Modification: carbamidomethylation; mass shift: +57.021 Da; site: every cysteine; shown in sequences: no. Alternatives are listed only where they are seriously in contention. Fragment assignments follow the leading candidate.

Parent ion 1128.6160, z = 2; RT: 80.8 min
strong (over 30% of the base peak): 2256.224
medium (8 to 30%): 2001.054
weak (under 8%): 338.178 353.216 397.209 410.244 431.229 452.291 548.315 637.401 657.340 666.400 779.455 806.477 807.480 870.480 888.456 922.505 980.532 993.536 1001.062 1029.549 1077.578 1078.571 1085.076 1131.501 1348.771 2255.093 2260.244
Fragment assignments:
338.18 → y2
806.48 → y6
1077.58 → y9
1348.77 → y12
2001.05 → y19
353.22 → b4
452.29 → b5
779.46 → b9
548.32 → b7-H2O
2256.22 → prec
Shortlist:
1. VGVPVGGVNESAIVGDIEILYR | highly likely
Error: +0.6 ppm | Backbone bonds with an ion: 8 of 21 | Precursor neutral mass: 2255.217 Da | Residues whose order the peaks leave open: V1-V3, G6-N9, S11-I13, V14-D16, I17-L20, Y21-R22

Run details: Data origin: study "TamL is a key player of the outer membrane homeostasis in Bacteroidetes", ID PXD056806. The sample was taken from Flavobacterium johnsoniae. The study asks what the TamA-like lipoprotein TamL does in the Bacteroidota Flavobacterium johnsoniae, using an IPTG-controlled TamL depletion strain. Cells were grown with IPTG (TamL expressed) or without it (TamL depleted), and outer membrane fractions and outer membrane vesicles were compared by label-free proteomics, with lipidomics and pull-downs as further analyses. Digestion protease: trypsin. Mass spectrometer used: timsTOF Pro.